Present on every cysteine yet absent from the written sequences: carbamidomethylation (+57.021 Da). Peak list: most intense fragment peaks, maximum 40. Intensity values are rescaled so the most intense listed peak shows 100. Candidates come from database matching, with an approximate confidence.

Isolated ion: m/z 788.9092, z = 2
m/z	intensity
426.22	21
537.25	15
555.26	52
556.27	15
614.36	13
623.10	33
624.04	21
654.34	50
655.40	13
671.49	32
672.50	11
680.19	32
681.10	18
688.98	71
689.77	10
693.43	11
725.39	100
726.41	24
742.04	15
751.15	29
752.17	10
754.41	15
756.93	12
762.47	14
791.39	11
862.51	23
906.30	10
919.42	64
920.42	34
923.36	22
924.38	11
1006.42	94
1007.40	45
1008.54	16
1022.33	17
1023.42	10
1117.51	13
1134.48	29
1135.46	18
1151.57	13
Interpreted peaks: 426.22 y3 | 555.26 y4 | 654.34 y5 | 791.39 y6 | 862.51 y7 | 919.42 y8 | 1006.42 y9 | 1134.48 y10 | 688.98 y12(2+) | 923.36 b9 | 1022.33 b10 | 1151.57 b11 | 537.25 y4-18 | 1117.51 y10-17 | 906.30 b9-17 | 556.27 y4 M+1 | 655.40 y5 M+1 | 920.42 y8 M+1 | 924.38 b9 M+1 | 1007.40 y9 M+1 | 1023.42 b10 M+1 | 1135.46 y10 M+1
ID: SINQQSGAHVELQR(+10) - 99%
Error: +2.9 ppm; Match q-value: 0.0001; Protein: Far upstream element-binding protein 3 (FUBP3, Q96I24); Residues: 379-392; Taxon: Homo sapiens; Measured neutral mass: 1575.804 Da; Stretches of unproven order: S1-I2, N3-Q4, L12-R14

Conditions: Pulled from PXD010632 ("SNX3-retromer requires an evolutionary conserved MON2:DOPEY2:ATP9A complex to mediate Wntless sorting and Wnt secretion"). The sample originates from Homo sapiens. Sample details: strain: RPE-1; material: cell lysate; extract: GFP nanotrap immunoprecipitation; silac channels: GFP (light), GFP-SNX3 (medium), GFP-SNX12 (heavy). The peptides result from digestion with trypsin. Instrument: LTQ Orbitrap Velos, CID. Fragments were measured at unit resolution, so match them within 0.5 m/z.